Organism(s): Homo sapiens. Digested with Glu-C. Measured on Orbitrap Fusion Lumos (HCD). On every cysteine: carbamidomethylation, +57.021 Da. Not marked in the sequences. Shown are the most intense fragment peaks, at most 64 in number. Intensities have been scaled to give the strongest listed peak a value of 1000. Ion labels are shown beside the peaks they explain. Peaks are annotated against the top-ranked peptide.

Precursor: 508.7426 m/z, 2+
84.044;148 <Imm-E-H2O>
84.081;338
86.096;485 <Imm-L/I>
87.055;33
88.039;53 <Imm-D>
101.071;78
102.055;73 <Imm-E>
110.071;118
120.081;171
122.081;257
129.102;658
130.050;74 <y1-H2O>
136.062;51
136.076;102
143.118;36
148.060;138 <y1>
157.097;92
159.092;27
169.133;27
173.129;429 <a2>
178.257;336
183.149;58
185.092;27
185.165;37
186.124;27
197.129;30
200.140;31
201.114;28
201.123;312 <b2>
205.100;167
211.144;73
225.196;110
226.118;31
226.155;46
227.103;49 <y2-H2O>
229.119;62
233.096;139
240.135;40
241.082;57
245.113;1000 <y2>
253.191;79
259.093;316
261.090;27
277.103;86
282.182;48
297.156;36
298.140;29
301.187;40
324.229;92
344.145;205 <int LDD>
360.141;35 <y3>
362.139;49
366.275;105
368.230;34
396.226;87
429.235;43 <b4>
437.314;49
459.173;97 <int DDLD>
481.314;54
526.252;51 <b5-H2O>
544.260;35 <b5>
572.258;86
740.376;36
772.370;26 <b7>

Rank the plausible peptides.
TVLDDLDPE
ID confidence: 99%

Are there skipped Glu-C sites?
No, none.